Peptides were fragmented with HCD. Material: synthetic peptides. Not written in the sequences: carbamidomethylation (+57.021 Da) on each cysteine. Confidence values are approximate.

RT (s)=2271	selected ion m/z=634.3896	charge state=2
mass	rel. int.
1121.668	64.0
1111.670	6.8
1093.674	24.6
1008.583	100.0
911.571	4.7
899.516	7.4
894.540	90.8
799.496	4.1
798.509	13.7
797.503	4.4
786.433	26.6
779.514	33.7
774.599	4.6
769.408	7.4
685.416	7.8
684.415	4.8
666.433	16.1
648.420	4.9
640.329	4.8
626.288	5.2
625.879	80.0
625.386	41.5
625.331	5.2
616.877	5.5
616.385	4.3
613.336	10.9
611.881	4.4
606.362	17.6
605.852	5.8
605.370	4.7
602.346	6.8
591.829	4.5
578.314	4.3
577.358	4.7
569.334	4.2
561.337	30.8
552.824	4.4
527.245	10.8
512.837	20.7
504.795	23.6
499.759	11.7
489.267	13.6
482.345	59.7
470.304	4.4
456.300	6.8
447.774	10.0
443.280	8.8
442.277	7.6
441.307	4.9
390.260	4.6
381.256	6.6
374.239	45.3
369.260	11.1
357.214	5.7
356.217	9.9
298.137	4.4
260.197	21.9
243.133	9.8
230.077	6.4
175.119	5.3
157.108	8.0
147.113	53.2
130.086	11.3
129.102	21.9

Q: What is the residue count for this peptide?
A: Residue count: 11.

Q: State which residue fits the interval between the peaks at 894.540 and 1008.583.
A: The gap amounts to 114.043; the matching residue is asparagine (N) at residue mass 114.043.

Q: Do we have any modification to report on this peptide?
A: The answer is no.

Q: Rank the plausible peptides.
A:
  RVILPSIDNIK (secure, 99%)

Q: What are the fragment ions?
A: {"129.102": "y1-H2O", "130.086": "y1-NH3", "147.113": "y1", "230.077": "int(DN)", "260.197": "y2", "357.214": "y3-NH3", "369.260": "b3", "374.239": "y3", "381.256": "b7-H2O^2", "390.260": "b7^2", "447.774": "b8^2", "482.345": "b4", "489.267": "y4", "504.795": "b9^2", "527.245": "int(PSIDN)", "552.824": "b10-NH3^2", "561.337": "b10^2", "602.346": "y5", "625.386": "precursor-H2O^2", "625.879": "precursor-NH3^2", "640.329": "int(PSIDNI)", "648.420": "b6-H2O", "666.433": "b6", "769.408": "y7-NH3", "779.514": "b7", "786.433": "y7", "894.540": "b8", "899.516": "y8", "1008.583": "b9", "1093.674": "a10", "1111.670": "y10", "1121.668": "b10"}

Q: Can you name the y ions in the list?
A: y1, y2, y3, y4, y5, y7, y8 and y10.

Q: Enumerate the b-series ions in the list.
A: b3, b4, b6, b7, b8, b9 and b10.